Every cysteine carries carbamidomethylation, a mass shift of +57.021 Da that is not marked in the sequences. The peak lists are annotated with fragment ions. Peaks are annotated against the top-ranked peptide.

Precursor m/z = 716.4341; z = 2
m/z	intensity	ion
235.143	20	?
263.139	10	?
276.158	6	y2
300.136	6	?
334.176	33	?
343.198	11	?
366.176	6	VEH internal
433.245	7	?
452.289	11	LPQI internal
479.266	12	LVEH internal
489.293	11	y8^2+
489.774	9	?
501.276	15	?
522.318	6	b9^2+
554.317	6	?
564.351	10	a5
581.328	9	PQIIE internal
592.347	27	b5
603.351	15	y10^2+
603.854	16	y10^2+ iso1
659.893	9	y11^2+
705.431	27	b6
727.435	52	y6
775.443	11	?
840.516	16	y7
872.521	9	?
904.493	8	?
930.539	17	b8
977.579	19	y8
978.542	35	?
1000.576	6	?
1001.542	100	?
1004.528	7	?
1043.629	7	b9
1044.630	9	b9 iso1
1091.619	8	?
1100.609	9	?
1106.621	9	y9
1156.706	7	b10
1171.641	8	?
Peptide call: LLVEHLPQIIEK
Certainty: 65%
Not ruled out: ILVEHLPQIIEK (35%)
Neutral mass: 1430.854 Da
Likely co-fragmented peptide: VYAVPEGTVVFPR/2 at m/z 717.39, with b2 263.139, b3 334.176, b4 433.245, y7 775.443, y8 904.493, y9 1001.542, y10 1100.609

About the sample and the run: The sample is from Adineta vaga. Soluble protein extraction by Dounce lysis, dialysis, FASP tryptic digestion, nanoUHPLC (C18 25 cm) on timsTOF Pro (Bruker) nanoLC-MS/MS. Sample details: material: whole animal soluble protein extract. enzyme=trypsin. Tandem mass spectra were obtained on timsTOF Pro.